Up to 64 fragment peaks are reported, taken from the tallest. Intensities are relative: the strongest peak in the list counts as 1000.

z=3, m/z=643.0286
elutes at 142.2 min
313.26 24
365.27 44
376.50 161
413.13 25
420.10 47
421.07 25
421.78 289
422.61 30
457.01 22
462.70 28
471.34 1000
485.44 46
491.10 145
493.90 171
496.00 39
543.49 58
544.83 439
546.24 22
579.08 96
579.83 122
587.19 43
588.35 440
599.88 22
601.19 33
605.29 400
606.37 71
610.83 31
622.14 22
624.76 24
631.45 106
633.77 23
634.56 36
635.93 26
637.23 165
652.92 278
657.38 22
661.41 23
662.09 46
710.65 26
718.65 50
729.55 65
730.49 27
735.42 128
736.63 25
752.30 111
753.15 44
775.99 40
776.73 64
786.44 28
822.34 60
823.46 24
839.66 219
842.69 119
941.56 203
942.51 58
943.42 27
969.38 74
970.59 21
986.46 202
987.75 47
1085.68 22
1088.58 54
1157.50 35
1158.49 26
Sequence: (tmt)-SVGQQLVFSFNDK(tmt)
Conf.: firm, 99%
Share of listed intensity explained: 78% | Backbone bonds with an ion: 7 of 12 | Source protein: Vesicle-fusing ATPase (Nsf, P46460) | Residues: 131-143 | Neutral mass: 1926.064 Da | Order not shown by the fragments: S1-Q5, D12-K13
Matched peaks:
313.26 24 "unassigned"
365.27 44 "unassigned"
376.50 161 "y1 or y4(2+)"
413.13 25 "unassigned"
420.10 47 "unassigned"
421.07 25 "unassigned"
421.78 289 "b6(2+)"
422.61 30 "unassigned"
457.01 22 "unassigned"
462.70 28 "unassigned"
471.34 1000 "b7(2+)"
485.44 46 "unassigned"
491.10 145 "y2"
493.90 171 "y6(2+)"
496.00 39 "unassigned"
543.49 58 "y7(2+)"
544.83 439 "b8(2+)"
546.24 22 "unassigned"
579.08 96 "unassigned"
579.83 122 "b9-18(2+) or b9-17(2+)"
587.19 43 "unassigned"
588.35 440 "b9(2+)"
599.88 22 "y8(2+)"
601.19 33 "unassigned"
605.29 400 "y3"
606.37 71 "y3 M+1"
610.83 31 "unassigned"
622.14 22 "unassigned"
624.76 24 "unassigned"
631.45 106 "unassigned"
633.77 23 "unassigned"
634.56 36 "unassigned"
635.93 26 "unassigned"
637.23 165 "parent-18(3+)"
652.92 278 "b10-18(2+)"
657.38 22 "unassigned"
661.41 23 "unassigned"
662.09 46 "unassigned"
710.65 26 "unassigned"
718.65 50 "unassigned"
729.55 65 "b5"
730.49 27 "b5 M+1"
735.42 128 "y4-17"
736.63 25 "unassigned"
752.30 111 "y4"
753.15 44 "y4 M+1"
775.99 40 "unassigned"
776.73 64 "unassigned"
786.44 28 "unassigned"
822.34 60 "unassigned"
823.46 24 "unassigned"
839.66 219 "y5"
842.69 119 "b6"
941.56 203 "b7"
942.51 58 "b7 M+1"
943.42 27 "unassigned"
969.38 74 "unassigned"
970.59 21 "unassigned"
986.46 202 "y6"
987.75 47 "unassigned"
1085.68 22 "y7"
1088.58 54 "b8"
1157.50 35 "unassigned"
1158.49 26 "unassigned"

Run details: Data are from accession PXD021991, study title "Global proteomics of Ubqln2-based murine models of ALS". The study covers Homo sapiens and Mus musculus. Sample details: material: hippocampus; tmt channels: Ubqln2 knockout and wild type littermates mixed; method: TMT10-plex SPS-MS3, Orbitrap Fusion; fraction: 3. Digestion was done with trypsin. Precursor fragmentation: CID. Fragment m/z values are accurate only to about 0.5.